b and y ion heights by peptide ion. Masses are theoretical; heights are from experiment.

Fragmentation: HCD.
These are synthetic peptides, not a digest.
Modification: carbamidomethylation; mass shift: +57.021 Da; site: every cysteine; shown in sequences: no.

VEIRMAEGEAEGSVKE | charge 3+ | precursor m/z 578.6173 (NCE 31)
peak_mz: 148.060; rel: 850; label: y1
peak_mz: 229.118; rel: 500; label: b2
peak_mz: 276.155; rel: 760; label: y2
peak_mz: 342.202; rel: 60; label: b3
peak_mz: 375.224; rel: 140; label: y3
peak_mz: 415.215; rel: 100; label: b7^2
peak_mz: 443.726; rel: 190; label: b8^2
peak_mz: 462.256; rel: 140; label: y4
peak_mz: 508.247; rel: 240; label: b9^2
peak_mz: 519.277; rel: 1000; label: y5
peak_mz: 543.766; rel: 100; label: b10^2
peak_mz: 629.344; rel: 130; label: b5
peak_mz: 648.320; rel: 590; label: y6
peak_mz: 696.825; rel: 100; label: y13^2
peak_mz: 700.381; rel: 320; label: b6
peak_mz: 719.357; rel: 580; label: y7
peak_mz: 753.367; rel: 740; label: y14^2
peak_mz: 817.888; rel: 510; label: y15^2
peak_mz: 829.424; rel: 480; label: b7
peak_mz: 886.445; rel: 600; label: b8
peak_mz: 905.421; rel: 220; label: y9
peak_mz: 1015.488; rel: 500; label: b9
peak_mz: 1086.525; rel: 210; label: b10

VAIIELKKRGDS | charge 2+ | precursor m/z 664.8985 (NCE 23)
peak_mz: 171.113; rel: 60; label: b2
peak_mz: 284.197; rel: 169; label: b3
peak_mz: 397.281; rel: 36; label: b4
peak_mz: 434.199; rel: 108; label: y4
peak_mz: 466.762; rel: 36; label: y8^2
peak_mz: 523.304; rel: 181; label: y9^2
peak_mz: 526.353; rel: 133; label: b9^2
peak_mz: 554.864; rel: 36; label: b10^2
peak_mz: 562.294; rel: 133; label: y5
peak_mz: 579.846; rel: 265; label: y10^2
peak_mz: 612.377; rel: 1000; label: b11^2
peak_mz: 615.364; rel: 120; label: y11^2
peak_mz: 639.408; rel: 60; label: b6
peak_mz: 690.389; rel: 108; label: y6
peak_mz: 767.503; rel: 24; label: b7
peak_mz: 803.473; rel: 133; label: y7
peak_mz: 895.598; rel: 36; label: b8
peak_mz: 932.516; rel: 157; label: y8
peak_mz: 1045.600; rel: 108; label: y9
peak_mz: 1158.684; rel: 24; label: y10

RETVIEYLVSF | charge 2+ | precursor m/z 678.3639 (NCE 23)
peak_mz: 166.086; rel: 200; label: y1
peak_mz: 253.118; rel: 880; label: y2
peak_mz: 352.187; rel: 160; label: y3
peak_mz: 364.701; rel: 20; label: b6^2
peak_mz: 446.232; rel: 320; label: b7^2
peak_mz: 465.271; rel: 50; label: y4
peak_mz: 486.267; rel: 20; label: b4
peak_mz: 502.774; rel: 850; label: b8^2
peak_mz: 552.308; rel: 650; label: b9^2
peak_mz: 595.824; rel: 440; label: b10^2
peak_mz: 599.351; rel: 80; label: b5
peak_mz: 628.334; rel: 30; label: y5
peak_mz: 728.394; rel: 160; label: b6
peak_mz: 757.377; rel: 20; label: y6
peak_mz: 891.457; rel: 410; label: b7
peak_mz: 1004.541; rel: 830; label: b8
peak_mz: 1103.609; rel: 1000; label: b9
peak_mz: 1190.642; rel: 60; label: b10

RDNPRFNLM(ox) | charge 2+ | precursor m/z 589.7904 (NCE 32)
peak_mz: 166.053; rel: 1000; label: y1
peak_mz: 272.135; rel: 950; label: b2
peak_mz: 279.137; rel: 230; label: y2
peak_mz: 320.170; rel: 270; label: b5^2
peak_mz: 386.178; rel: 600; label: b3
peak_mz: 393.704; rel: 90; label: b6^2
peak_mz: 450.725; rel: 510; label: b7^2
peak_mz: 507.267; rel: 710; label: b8^2
peak_mz: 639.332; rel: 70; label: b5
peak_mz: 793.403; rel: 250; label: y6
peak_mz: 907.445; rel: 400; label: y7
peak_mz: 1013.528; rel: 110; label: b8
peak_mz: 1022.472; rel: 180; label: y8

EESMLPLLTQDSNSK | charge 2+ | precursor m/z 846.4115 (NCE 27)
peak_mz: 147.113; rel: 20; label: y1
peak_mz: 259.092; rel: 40; label: b2
peak_mz: 346.124; rel: 90; label: b3
peak_mz: 477.165; rel: 80; label: b4
peak_mz: 550.247; rel: 30; label: y5
peak_mz: 551.791; rel: 110; label: y10^2
peak_mz: 590.249; rel: 80; label: b5
peak_mz: 608.333; rel: 30; label: y11^2
peak_mz: 678.305; rel: 30; label: y6
peak_mz: 779.353; rel: 140; label: y7
peak_mz: 892.437; rel: 80; label: y8
peak_mz: 1005.521; rel: 50; label: y9
peak_mz: 1102.574; rel: 1000; label: y10
peak_mz: 1215.658; rel: 110; label: y11
peak_mz: 1346.698; rel: 20; label: y12
peak_mz: 1433.730; rel: 30; label: y13

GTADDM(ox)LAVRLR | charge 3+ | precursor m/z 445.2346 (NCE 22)
peak_mz: 159.076; rel: 100; label: b2
peak_mz: 437.768; rel: 30; label: y7^2
peak_mz: 495.282; rel: 110; label: y8^2
peak_mz: 552.795; rel: 350; label: y9^2
peak_mz: 588.314; rel: 1000; label: y10^2

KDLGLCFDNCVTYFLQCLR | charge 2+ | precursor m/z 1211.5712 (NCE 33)
peak_mz: 175.119; rel: 430; label: y1
peak_mz: 244.129; rel: 230; label: b2
peak_mz: 288.203; rel: 150; label: y2
peak_mz: 357.213; rel: 230; label: b3
peak_mz: 414.235; rel: 170; label: b4
peak_mz: 448.234; rel: 440; label: y3
peak_mz: 527.319; rel: 590; label: b5
peak_mz: 576.292; rel: 810; label: y4
peak_mz: 687.349; rel: 180; label: b6
peak_mz: 689.376; rel: 1000; label: y5
peak_mz: 836.445; rel: 900; label: y6
peak_mz: 949.445; rel: 520; label: b8
peak_mz: 999.508; rel: 480; label: y7
peak_mz: 1100.556; rel: 910; label: y8
peak_mz: 1199.624; rel: 230; label: y9
peak_mz: 1359.655; rel: 430; label: y10
peak_mz: 1473.698; rel: 230; label: y11
peak_mz: 1588.725; rel: 180; label: y12

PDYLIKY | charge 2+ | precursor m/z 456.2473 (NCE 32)
peak_mz: 182.081; rel: 250; label: y1
peak_mz: 213.087; rel: 580; label: b2
peak_mz: 310.176; rel: 490; label: y2
peak_mz: 376.150; rel: 1000; label: b3
peak_mz: 423.260; rel: 110; label: y3
peak_mz: 489.234; rel: 430; label: b4
peak_mz: 536.344; rel: 60; label: y4
peak_mz: 602.318; rel: 40; label: b5
peak_mz: 699.408; rel: 70; label: y5
peak_mz: 814.435; rel: 100; label: y6

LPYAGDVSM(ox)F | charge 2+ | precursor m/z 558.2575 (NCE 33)
peak_mz: 166.086; rel: 1000; label: y1
peak_mz: 211.144; rel: 287; label: b2
peak_mz: 313.122; rel: 356; label: y2
peak_mz: 374.207; rel: 149; label: b3
peak_mz: 400.154; rel: 103; label: y3
peak_mz: 445.245; rel: 161; label: b4
peak_mz: 502.266; rel: 80; label: b5
peak_mz: 617.293; rel: 919; label: b6
peak_mz: 716.361; rel: 310; label: b7
peak_mz: 803.393; rel: 161; label: b8
peak_mz: 950.429; rel: 103; label: b9

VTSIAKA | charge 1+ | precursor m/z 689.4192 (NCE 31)
peak_mz: 201.123; rel: 478; label: b2
peak_mz: 218.150; rel: 1000; label: y2
peak_mz: 288.155; rel: 418; label: b3
peak_mz: 289.187; rel: 940; label: y3
peak_mz: 401.239; rel: 209; label: b4
peak_mz: 402.271; rel: 239; label: y4
peak_mz: 472.277; rel: 239; label: b5
peak_mz: 489.303; rel: 269; label: y5

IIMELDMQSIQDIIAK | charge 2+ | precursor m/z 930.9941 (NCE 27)
peak_mz: 147.113; rel: 264; label: y1
peak_mz: 218.150; rel: 340; label: y2
peak_mz: 227.175; rel: 717; label: b2
peak_mz: 331.234; rel: 340; label: y3
peak_mz: 358.216; rel: 302; label: b3
peak_mz: 487.258; rel: 660; label: b4
peak_mz: 559.345; rel: 189; label: y5
peak_mz: 687.404; rel: 245; label: y6
peak_mz: 715.370; rel: 226; label: b6
peak_mz: 817.910; rel: 189; label: y14^2
peak_mz: 846.410; rel: 113; label: b7
peak_mz: 887.520; rel: 849; label: y8
peak_mz: 1015.578; rel: 472; label: y9
peak_mz: 1146.619; rel: 453; label: y10
peak_mz: 1261.646; rel: 1000; label: y11
peak_mz: 1374.730; rel: 528; label: y12
peak_mz: 1503.772; rel: 245; label: y13
peak_mz: 1634.813; rel: 434; label: y14

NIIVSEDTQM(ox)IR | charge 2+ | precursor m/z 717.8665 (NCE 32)
peak_mz: 175.119; rel: 250; label: y1
peak_mz: 228.134; rel: 1000; label: b2
peak_mz: 288.203; rel: 70; label: y2
peak_mz: 341.218; rel: 570; label: b3
peak_mz: 440.287; rel: 50; label: b4
peak_mz: 563.297; rel: 50; label: y4
peak_mz: 664.345; rel: 120; label: y5
peak_mz: 779.372; rel: 160; label: y6
peak_mz: 908.414; rel: 130; label: y7
peak_mz: 995.446; rel: 630; label: y8
peak_mz: 1000.495; rel: 20; label: b9
peak_mz: 1094.515; rel: 560; label: y9
peak_mz: 1207.599; rel: 340; label: y10

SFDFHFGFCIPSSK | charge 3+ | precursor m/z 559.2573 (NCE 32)
peak_mz: 147.113; rel: 50; label: y1
peak_mz: 209.618; rel: 60; label: y4^2
peak_mz: 234.145; rel: 160; label: y2
peak_mz: 235.108; rel: 190; label: b2
peak_mz: 321.177; rel: 110; label: y3
peak_mz: 350.135; rel: 30; label: b3
peak_mz: 418.230; rel: 1000; label: y4
peak_mz: 531.314; rel: 110; label: y5
peak_mz: 590.284; rel: 270; label: y10^2
peak_mz: 634.262; rel: 30; label: b5
peak_mz: 663.819; rel: 90; label: y11^2
peak_mz: 691.344; rel: 90; label: y6
peak_mz: 721.332; rel: 280; label: y12^2
peak_mz: 781.330; rel: 30; label: b6
peak_mz: 794.866; rel: 50; label: y13^2
peak_mz: 838.352; rel: 50; label: b7
peak_mz: 895.434; rel: 210; label: y8
peak_mz: 985.420; rel: 50; label: b8
peak_mz: 1042.503; rel: 200; label: y9
peak_mz: 1145.451; rel: 40; label: b9
peak_mz: 1179.562; rel: 20; label: y10